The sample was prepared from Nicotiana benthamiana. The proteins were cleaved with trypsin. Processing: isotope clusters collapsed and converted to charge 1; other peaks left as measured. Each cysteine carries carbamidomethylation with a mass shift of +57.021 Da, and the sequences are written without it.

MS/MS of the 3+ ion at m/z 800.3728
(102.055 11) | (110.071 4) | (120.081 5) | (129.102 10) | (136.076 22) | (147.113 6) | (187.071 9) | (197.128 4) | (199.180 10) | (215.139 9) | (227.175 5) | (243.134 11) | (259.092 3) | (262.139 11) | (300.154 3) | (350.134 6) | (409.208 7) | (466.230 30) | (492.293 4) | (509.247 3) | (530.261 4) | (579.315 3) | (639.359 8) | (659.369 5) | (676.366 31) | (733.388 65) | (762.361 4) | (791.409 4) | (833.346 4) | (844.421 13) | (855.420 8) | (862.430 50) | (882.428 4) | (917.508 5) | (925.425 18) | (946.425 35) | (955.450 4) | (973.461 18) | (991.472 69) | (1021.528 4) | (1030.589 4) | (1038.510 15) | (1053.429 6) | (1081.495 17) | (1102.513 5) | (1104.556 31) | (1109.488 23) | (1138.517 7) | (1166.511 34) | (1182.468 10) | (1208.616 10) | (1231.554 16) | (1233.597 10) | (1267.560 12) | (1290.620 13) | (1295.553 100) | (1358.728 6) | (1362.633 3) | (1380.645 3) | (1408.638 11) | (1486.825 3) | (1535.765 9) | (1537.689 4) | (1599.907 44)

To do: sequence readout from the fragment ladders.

The precursor has m/z 800.3728 and charge 3+, which gives a neutral mass of 2398.097 Da.

Take water plus a proton (19.018) as the start and read the y series from the C-terminus:
y1 147.113: +128.095 = K
y2 262.139: +115.026 = D
y3 409.208: +147.069 = F
y4 466.230: +57.022 = G
y5 579.315: +113.085 = L/I
y6 676.366: +97.051 = P
y7 733.388: +57.022 = G
y8 862.430: +129.042 = E
y9 991.472: +129.042 = E
y10 1104.556: +113.084 = L/I
y11 1233.597: +129.041 = E
y12 1290.620: +57.023 = G
MH+ exceeds the last y ion by 1108.48, corresponding to an unassigned stretch

b-ion series, N-terminus onward, starting at 1.007 (a proton):
b2 227.175: +226.168 = a gap consistent with L/I + L/I
b4 492.293: +265.118 = a gap that could be H + Q
b5 639.359: +147.066 = F
b7 946.425: +307.066 = a gap that could be C(+57.02) + M(+15.99)
b8 1109.488: +163.063 = Y
b9 1166.511: +57.023 = G
b10 1295.553: +129.042 = E
b11 1408.638: +113.085 = L/I
b12 1537.689: +129.051 = E

These singly charged ions give only part of the sequence: <gap 226.168><gap 265.118>F<gap 307.066>YGELEEGPLGFDK. L stands for leucine or isoleucine, which have the same mass.

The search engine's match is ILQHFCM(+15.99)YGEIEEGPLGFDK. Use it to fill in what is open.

IL accounts for the 226.168 gap (calc. 226.168).
QH accounts for the 265.118 gap (calc. 265.117).
C(+57.02)M(+15.99) accounts for the 307.066 gap (calc. 307.066).
Its calculated mass is 2398.097 Da, and the precursor gives 2398.097.

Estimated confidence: 0.99
Identified fragments: 102.055: E immonium | 110.071: H immonium | 120.081: F immonium | 129.102: y1-H2O | 136.076: Y immonium | 147.113: y1 | 187.071: internal GE | 199.180: a2 | 215.139: internal EI-CO | 227.175: b2 | 243.134: internal EI | 259.092: internal EE | 262.139: y2 | 300.154: internal GEI | 350.134: internal YGE | 409.208: y3 | 466.230: y4 | 492.293: b4 | 530.261: internal PLGFD | 579.315: y5 | 639.359: b5 | 676.366: y6 | 733.388: y7 | 844.421: y8-H2O | 862.430: y8 | 882.428: b7-CH4SO | 946.425: b7 | 973.461: y9-H2O | 991.472: y9 | 1081.495: a8 | 1102.513: b9-CH4SO | 1104.556: y10 | 1109.488: b8 | 1138.517: a9 | 1166.511: b9 | 1231.554: b10-CH4SO | 1233.597: y11 | 1267.560: a10 | 1290.620: y12 | 1295.553: b10 | 1380.645: a11 | 1408.638: b11 | 1537.689: b12